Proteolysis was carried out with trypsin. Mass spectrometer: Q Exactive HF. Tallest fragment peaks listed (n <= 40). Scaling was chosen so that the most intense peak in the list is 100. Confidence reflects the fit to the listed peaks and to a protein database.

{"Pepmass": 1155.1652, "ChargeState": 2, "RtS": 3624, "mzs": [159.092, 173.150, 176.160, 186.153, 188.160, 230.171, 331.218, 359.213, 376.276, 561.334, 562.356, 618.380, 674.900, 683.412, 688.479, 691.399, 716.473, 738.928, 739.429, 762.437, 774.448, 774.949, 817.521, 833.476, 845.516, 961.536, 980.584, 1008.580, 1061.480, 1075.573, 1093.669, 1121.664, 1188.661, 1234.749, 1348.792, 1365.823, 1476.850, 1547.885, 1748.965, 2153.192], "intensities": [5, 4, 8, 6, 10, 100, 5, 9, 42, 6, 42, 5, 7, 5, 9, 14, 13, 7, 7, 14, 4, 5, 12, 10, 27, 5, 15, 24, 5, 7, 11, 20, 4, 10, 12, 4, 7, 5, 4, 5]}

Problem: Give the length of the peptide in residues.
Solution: Residues: 13.

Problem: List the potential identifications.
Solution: [+229.1629]-EK[+229.1629]EYLLNQAAEWK[+229.1629], 99%

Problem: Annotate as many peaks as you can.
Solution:
| m/z | ion |
|---|---|
| 159.09 | Imm-W |
| 230.17 | intact tag |
| 331.22 | a1 |
| 359.21 | b1 |
| 376.28 | y1 |
| 562.36 | y2 |
| 674.90 | b7++ |
| 688.48 | a2 |
| 691.40 | y3 |
| 716.47 | b2 |
| 738.93 | b8++ |
| 739.43 | b8++ M+1 |
| 762.44 | y4 |
| 774.45 | b9++ |
| 774.95 | b9++ M+1 |
| 817.52 | a3 |
| 833.48 | y5 |
| 845.52 | b3 |
| 961.54 | y6 |
| 980.58 | a4 |
| 1008.58 | b4 |
| 1075.57 | y7 |
| 1093.67 | a5 |
| 1121.66 | b5 |
| 1188.66 | y8 |
| 1234.75 | b6 |
| 1348.79 | b7 |
| 1476.85 | b8 |
| 1547.89 | b9 |

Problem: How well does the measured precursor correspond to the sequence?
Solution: The theoretical m/z is 1155.1591, which gives an error of +5.3 ppm.

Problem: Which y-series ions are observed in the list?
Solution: y1, y2, y3, y4, y5, y6, y7 and y8.

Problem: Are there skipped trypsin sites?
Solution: The sequence shows 1: after K2.